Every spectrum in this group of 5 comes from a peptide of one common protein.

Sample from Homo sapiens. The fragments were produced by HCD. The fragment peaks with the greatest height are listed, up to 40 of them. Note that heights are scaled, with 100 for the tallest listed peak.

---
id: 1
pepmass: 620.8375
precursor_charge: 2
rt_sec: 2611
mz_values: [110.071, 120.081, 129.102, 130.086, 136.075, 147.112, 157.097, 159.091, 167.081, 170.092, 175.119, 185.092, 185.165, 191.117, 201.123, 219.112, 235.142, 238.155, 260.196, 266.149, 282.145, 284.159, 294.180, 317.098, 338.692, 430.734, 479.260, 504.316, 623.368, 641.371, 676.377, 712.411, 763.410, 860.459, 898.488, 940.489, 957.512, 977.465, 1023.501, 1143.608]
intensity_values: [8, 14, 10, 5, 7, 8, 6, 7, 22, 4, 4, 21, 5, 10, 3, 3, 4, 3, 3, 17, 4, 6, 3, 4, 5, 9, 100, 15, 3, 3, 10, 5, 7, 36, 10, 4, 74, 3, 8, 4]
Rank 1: PSVPPSPQYIR (0.99)
Fragment assignments: 175.119 y1+ | 676.377 y5+ | 338.692 y5++ | 763.410 y6+ | 860.459 y7+ | 430.734 y7++ | 957.512 y8+ | 479.260 y8++ | 1143.608 y10+ | 185.092 b2+ | 284.159 b3+ | 940.489 y8-NH3+ | 167.081 b2-H2O+ | 266.149 b3-H2O+ | 157.097 a2+ | 282.145 PPS internal | 294.180 VPP internal | 136.075 Imm-Y

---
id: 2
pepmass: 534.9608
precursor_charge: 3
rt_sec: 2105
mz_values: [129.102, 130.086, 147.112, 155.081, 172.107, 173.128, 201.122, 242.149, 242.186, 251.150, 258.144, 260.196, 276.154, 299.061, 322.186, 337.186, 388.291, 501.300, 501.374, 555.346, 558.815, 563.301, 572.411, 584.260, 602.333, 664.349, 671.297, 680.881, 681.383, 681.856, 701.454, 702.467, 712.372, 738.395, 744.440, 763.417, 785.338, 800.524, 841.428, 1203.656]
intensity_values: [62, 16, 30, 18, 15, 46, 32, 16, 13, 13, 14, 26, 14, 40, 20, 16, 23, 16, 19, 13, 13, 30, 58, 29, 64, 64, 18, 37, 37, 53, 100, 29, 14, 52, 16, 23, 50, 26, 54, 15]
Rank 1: QASLSDSNVEALKKL (0.99)
Fragment assignments: 260.196 y2+ | 388.291 y3+ | 501.374 y4+ | 572.411 y5+ | 701.454 y6+ | 800.524 y7+ | 501.300 y9++ | 558.815 y10++ | 1203.656 y11+ | 602.333 y11++ | 242.186 y2-H2O+ | 584.260 b6-H2O+ | 671.297 b7-H2O+ | 785.338 b8-H2O+ | 172.107 a2+

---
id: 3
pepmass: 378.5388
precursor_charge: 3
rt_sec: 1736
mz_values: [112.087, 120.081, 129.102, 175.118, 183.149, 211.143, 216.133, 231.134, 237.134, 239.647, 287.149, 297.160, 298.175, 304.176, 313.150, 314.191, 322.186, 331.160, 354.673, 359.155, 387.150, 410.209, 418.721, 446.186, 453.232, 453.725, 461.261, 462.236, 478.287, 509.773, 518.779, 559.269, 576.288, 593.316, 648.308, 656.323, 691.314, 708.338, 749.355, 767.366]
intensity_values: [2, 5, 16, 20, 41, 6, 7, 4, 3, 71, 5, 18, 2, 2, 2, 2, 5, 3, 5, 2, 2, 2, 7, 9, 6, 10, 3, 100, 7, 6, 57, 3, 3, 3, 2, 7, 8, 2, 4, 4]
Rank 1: PISKDDFRR (0.99)
Fragment assignments: 175.118 y1+ | 478.287 y3+ | 239.647 y3++ | 593.316 y4+ | 297.160 y4++ | 708.338 y5+ | 354.673 y5++ | 418.721 y6++ | 462.236 y7++ | 518.779 y8++ | 211.143 b2+ | 298.175 b3+ | 656.323 b6+ | 314.191 y2-NH3+ | 461.261 y3-NH3+ | 231.134 y3-NH3++ | 576.288 y4-NH3+ | 691.314 y5-NH3+ | 410.209 y6-NH3++ | 453.232 y7-H2O++ | 453.725 y7-NH3++ | 509.773 y8-H2O++ | 183.149 a2+ | 216.133 SK internal | 304.176 FR internal | 313.150 SKD-H2O internal | 331.160 SKD internal | 359.155 KDD internal | 446.186 SKDD internal | 112.087 Imm-R-NH3 | 120.081 Imm-F

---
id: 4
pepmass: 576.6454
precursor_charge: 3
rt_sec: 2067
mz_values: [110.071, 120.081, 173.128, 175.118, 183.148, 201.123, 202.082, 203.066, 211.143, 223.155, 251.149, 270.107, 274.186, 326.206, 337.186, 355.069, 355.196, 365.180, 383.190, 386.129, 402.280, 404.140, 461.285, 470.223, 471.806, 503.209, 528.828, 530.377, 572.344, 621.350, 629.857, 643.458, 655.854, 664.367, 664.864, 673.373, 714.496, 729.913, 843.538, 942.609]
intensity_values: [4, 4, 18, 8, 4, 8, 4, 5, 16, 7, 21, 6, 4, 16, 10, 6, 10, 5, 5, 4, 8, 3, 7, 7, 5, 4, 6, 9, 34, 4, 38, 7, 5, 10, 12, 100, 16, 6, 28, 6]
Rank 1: [-17.0265]-QASLSDSNVEALKKLAA (0.99)
Fragment assignments: 402.280 y4+ | 530.377 y5+ | 643.458 y6+ | 714.496 y7+ | 843.538 y8+ | 942.609 y9+ | 471.806 y9++ | 528.828 y10++ | 572.344 y11++ | 629.857 y12++ | 673.373 y13++ | 729.913 y14++ | 270.107 b3+ | 383.190 b4+ | 470.223 b5+ | 621.350 y12-NH3++ | 664.367 y13-H2O++ | 664.864 y13-NH3++ | 365.180 b4-H2O+ | 173.128 SL-CO internal | 201.123 SL internal | 202.082 SN internal | 203.066 SD internal

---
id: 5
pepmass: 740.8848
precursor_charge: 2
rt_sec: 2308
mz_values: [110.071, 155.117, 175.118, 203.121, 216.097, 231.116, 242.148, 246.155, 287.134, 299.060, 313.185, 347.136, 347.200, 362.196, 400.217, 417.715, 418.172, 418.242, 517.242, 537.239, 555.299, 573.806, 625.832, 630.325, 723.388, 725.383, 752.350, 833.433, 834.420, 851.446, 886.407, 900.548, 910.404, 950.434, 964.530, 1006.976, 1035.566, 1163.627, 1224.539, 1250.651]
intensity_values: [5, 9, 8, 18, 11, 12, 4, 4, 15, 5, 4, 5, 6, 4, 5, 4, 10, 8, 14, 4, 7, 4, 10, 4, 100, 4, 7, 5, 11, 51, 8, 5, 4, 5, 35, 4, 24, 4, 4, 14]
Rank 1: VMSQAIQPAHATAR (0.99)
Fragment assignments: 175.118 y1+ | 246.155 y2+ | 347.200 y3+ | 418.242 y4+ | 555.299 y5+ | 723.388 y7+ | 362.196 y7++ | 851.446 y8+ | 964.530 y9+ | 1035.566 y10+ | 1163.627 y11+ | 1250.651 y12+ | 625.832 y12++ | 231.116 b2+ | 517.242 b5+ | 630.325 b6+ | 833.433 y8-H2O+ | 834.420 y8-NH3+ | 417.715 y8-NH3++ | 573.806 y11-NH3++ | 203.121 a2+ | 216.097 SQ internal | 242.148 IQ internal | 287.134 SQA internal | 313.185 QAI internal | 347.136 MSQ internal | 400.217 SQAI internal | 418.172 MSQA internal | 110.071 Imm-H

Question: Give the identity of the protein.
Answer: Acetyl-coenzyme A thioesterase (ACOT12, Q8WYK0).

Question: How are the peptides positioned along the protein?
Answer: VMSQAIQPAHATAR (10-23), PISKDDFRR (305-313), QASLSDSNVEALKKL (348-362), QASLSDSNVEALKKLAA (348-364), PSVPPSPQYIR (477-487).

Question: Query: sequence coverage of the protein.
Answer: 9% (51 of 555 residues).